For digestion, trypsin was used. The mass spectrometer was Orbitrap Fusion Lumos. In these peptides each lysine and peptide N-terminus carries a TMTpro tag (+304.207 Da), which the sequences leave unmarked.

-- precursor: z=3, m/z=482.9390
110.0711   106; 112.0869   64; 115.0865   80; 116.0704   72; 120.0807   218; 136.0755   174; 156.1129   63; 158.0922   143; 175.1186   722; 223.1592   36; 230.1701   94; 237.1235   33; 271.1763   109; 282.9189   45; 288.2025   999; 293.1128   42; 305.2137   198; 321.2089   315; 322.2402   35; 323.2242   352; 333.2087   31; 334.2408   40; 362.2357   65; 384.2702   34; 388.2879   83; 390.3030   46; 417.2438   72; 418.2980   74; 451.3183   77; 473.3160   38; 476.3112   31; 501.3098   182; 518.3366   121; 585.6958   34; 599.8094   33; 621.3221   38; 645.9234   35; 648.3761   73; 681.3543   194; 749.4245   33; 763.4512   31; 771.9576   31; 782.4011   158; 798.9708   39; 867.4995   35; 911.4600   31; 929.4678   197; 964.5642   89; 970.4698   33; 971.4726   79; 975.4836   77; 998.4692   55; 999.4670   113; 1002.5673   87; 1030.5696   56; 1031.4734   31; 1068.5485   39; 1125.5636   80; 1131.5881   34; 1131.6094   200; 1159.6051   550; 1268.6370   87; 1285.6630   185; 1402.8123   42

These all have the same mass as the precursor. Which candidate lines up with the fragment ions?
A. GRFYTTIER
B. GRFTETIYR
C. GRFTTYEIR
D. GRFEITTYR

C. A count of matched b and y ions gives 8 for A, 7 for B, 12 for C and 6 for D.

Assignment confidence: very strong
Ion assignments: {"R-NH3 immonium": 112.09, "F immonium": 120.08, "Y immonium": 136.08, "y1-NH3": 158.09, "y1": 175.12, "y2-NH3": 271.18, "y2": 288.20, "int(YE)": 293.11, "intact tag": 305.21, "b3^2+": 333.21, "a1": 334.24, "b1": 362.24, "y3": 417.24, "b2-NH3": 501.31, "b2": 518.34, "b3-NH3": 648.38, "y5": 681.35, "b4-NH3": 749.42, "y6": 782.40, "b5": 867.50, "y7-H2O": 911.46, "y7": 929.47, "a6": 1002.57, "b6": 1030.57, "y8-NH3": 1068.55, "a7": 1131.61, "b7": 1159.61}